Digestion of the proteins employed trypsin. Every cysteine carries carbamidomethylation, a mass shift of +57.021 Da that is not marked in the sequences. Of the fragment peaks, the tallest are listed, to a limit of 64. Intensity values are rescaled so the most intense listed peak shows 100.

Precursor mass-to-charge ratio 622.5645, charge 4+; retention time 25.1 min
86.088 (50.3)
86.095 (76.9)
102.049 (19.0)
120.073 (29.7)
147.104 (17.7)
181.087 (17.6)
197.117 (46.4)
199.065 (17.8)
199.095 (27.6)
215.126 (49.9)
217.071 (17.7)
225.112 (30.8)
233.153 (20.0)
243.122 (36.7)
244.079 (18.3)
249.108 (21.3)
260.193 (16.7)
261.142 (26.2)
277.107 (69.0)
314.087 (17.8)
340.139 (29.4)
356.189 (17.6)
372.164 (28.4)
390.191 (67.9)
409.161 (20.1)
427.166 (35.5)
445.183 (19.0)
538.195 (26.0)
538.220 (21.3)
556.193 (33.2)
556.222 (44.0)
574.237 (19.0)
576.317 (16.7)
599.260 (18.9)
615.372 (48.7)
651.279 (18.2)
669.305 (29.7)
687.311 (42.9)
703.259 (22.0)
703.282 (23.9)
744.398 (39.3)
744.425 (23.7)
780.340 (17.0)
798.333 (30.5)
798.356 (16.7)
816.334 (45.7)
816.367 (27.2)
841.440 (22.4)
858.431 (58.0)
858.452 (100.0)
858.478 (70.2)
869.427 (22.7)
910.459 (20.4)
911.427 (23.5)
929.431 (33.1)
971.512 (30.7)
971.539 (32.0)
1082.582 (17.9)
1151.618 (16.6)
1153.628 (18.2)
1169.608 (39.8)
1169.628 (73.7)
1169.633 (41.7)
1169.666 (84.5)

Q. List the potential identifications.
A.
1) EIDSEIELFEIPTINENQIIK (prob. 0.99)

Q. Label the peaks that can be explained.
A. 260.193 [y_2], 615.372 [y_5], 744.425 [y_6], 858.478 [y_7], 971.539 [y_8], 1169.666 [y_10], 445.183 [b_4], 574.237 [b_5], 687.311 [b_6], 816.367 [b_7], 929.431 [b_8], 841.440 [y_7-NH3], 1151.618 [y_10-H2O], 576.317 [y_10-H2O++], 556.222 [b_5-H2O], 669.305 [b_6-H2O], 798.356 [b_7-H2O], 911.427 [b_8-H2O], 356.189 [int. NQI], 86.095 [immonium L/I]

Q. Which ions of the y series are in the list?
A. y2, y5, y6, y7, y8 and y10.

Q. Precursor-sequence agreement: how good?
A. Error -20.2 ppm vs. calculated m/z 622.5771.

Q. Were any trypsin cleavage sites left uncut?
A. None.